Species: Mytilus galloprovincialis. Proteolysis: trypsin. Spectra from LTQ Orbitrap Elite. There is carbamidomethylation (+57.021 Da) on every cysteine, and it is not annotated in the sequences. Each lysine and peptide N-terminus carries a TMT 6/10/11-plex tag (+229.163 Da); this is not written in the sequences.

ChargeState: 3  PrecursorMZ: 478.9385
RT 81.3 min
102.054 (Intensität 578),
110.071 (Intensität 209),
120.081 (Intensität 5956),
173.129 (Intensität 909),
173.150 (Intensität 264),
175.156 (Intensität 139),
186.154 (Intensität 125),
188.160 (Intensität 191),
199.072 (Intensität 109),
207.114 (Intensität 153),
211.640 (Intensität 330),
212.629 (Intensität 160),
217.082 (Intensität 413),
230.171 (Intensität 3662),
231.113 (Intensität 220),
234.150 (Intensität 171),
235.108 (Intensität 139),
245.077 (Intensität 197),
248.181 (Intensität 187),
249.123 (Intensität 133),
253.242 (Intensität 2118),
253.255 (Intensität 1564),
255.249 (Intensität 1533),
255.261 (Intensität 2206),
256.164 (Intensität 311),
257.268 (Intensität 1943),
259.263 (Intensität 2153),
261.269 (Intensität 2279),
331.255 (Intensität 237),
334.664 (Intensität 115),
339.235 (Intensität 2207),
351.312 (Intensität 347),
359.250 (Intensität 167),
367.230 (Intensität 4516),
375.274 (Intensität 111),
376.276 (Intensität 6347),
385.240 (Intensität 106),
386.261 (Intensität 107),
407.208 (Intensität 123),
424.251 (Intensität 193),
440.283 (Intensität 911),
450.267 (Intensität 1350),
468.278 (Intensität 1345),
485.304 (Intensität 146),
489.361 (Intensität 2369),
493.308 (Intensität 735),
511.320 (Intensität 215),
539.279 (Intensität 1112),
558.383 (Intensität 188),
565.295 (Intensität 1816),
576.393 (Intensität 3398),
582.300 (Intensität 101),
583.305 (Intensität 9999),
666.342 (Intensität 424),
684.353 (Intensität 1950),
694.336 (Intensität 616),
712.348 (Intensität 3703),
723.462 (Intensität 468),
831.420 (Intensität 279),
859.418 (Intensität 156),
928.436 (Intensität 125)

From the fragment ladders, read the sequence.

Charge 3+ and m/z 478.9385 put the neutral mass of the precursor at 1433.794 Da.

For the y series, read from the C-terminus and start from water plus a proton (19.018):
y1 376.276: +357.258 = K(+229.16)
y2 489.361: +113.085 = L/I
y3 576.393: +87.032 = S
y4 723.462: +147.069 = F
Gap between the last y ion and the whole peptide (MH+): 711.34 = a gap, not read here

b ladder, starting at 1.007 for a proton, read from the N-terminus:
b1 367.230: +366.223 = H with the terminal +229.16
b2 468.278: +101.048 = T
b3 583.305: +115.027 = D
b4 712.348: +129.043 = E
b5 859.418: +147.070 = F
How far from the last b ion to MH+ minus water? 557.37 = a gap, not read here

Record: peptide HTDEFSIK, matched; mass 1433.792 Da, calculated. These steps cannot tell L from I.

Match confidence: secure
What each peak is:
ion	m/z
immonium E	102.054
immonium H	110.071
immonium F	120.081
internal-TD-H2O	199.072
internal-FS-CO	207.114
internal-TD	217.082
tag ion	230.171
internal-FS	235.108
internal-DE	245.077
a1	339.235
y1-NH3	359.250
b1	367.230
y1	376.276
a2	440.283
b2-H2O	450.267
b2	468.278
y2	489.361
y3-H2O	558.383
b3-H2O	565.295
y3	576.393
b3	583.305
a4	684.353
b4-H2O	694.336
b4	712.348
y4	723.462
a5	831.420
b5	859.418
b6-H2O	928.436